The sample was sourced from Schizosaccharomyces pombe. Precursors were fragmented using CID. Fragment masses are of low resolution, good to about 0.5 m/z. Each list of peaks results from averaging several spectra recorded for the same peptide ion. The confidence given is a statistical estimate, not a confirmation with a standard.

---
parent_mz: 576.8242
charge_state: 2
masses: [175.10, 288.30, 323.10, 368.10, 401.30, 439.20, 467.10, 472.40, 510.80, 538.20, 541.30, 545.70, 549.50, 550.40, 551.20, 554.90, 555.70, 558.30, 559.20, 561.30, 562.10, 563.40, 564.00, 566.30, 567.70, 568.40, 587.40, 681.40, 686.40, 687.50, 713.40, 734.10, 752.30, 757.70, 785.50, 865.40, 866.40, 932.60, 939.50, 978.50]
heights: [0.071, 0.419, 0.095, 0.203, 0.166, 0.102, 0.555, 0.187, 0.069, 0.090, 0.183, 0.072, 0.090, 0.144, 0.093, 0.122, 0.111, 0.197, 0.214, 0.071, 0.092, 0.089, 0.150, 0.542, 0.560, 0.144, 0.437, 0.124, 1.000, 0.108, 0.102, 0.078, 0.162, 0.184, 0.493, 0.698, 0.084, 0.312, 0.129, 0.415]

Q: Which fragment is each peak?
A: y1 +R (175.10), y2 +I (288.30), y3 +L (401.30), y4 +A (472.40), y5 +D (587.40), y6 +V (686.40), y7 +V (785.50), y8 +F (932.60), b3 +GYF (368.10), b5 +VV (566.30), b6 +D (681.40), b7 +A (752.30), b8 +L (865.40), b9 +I (978.50), a4 (439.20), b4 or y8++ (467.10), prec-H2O++ (567.70), y6 isotope (687.50), b8 isotope (866.40)

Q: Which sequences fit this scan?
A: {"GYFVVDALIR": "99%"}